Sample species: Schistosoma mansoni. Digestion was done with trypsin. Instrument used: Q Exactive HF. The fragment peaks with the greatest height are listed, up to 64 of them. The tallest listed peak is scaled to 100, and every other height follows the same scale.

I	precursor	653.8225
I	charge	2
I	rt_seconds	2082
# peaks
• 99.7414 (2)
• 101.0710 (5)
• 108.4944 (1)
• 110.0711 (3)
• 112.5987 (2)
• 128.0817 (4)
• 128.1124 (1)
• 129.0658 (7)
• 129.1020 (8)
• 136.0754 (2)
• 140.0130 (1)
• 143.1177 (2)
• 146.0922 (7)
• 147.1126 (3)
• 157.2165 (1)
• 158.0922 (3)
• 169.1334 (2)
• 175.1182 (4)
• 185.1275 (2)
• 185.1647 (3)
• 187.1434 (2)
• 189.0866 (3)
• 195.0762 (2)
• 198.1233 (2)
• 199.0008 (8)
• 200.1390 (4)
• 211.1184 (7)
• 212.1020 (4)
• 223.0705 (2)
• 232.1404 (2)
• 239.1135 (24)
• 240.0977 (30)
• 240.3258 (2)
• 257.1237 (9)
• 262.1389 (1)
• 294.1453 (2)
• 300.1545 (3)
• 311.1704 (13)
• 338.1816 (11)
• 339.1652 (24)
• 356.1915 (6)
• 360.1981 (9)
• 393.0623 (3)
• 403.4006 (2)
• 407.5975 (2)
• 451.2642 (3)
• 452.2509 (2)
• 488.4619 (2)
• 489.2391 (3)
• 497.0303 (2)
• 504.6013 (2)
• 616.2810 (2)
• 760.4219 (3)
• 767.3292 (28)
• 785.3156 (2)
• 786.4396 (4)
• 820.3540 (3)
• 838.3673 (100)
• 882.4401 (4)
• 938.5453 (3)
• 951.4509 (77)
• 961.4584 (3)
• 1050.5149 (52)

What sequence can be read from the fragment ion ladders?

A neutral mass of 1305.630 Da follows from the precursor at m/z 653.8225 with charge 2+.

The y series goes from the C-terminus, and its starting value is water plus a proton (19.018):
y1 175.1182: +156.1004 = R
y2 232.1404: +57.0222 = G
y3 360.1981: +128.0577 = Q
y4 489.2391: +129.0410 = E
y6 767.3292: +278.0901 = a gap that could be D + Y, or F + M, or M + M(+15.99)
y7 838.3673: +71.0381 = A
y8 951.4509: +113.0836 = L/I
y9 1050.5149: +99.0640 = V
Remaining mass between the last y ion and MH+: 256.12 = tentatively Q + Q

b series from the N-terminal end, starting value H+ (1.007):
b2 257.1237: +256.1164 = tentatively Q + Q
b3 356.1915: +99.0678 = V

Reading, N- to C-terminus: [256.1164 Da]VLA[278.0901 Da]EQGR (unresolved stretches are given as masses). Each L may be isoleucine.

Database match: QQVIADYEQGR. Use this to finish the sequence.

The gap of 256.1164 is QQ, calculated 256.117.
The gap of 278.0901 is DY, calculated 278.090.
Peptide mass: 1305.631 Da (calculated).

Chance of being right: 0.99
What each peak is:
a_1 101.0710
immonium Y 136.0754
y_1-NH3 158.0922
y_1 175.1182
int(IA) 185.1275
y_2 232.1404
b_2-H2O 239.1135
b_2-NH3 240.0977
b_2 257.1237
int(IAD) 300.1545
b_3-H2O 338.1816
b_3-NH3 339.1652
b_3 356.1915
y_3 360.1981
b_4-H2O 451.2642
b_4-NH3 452.2509
y_4 489.2391
y_6 767.3292
y_7-H2O 820.3540
y_7 838.3673
y_8 951.4509
y_9 1050.5149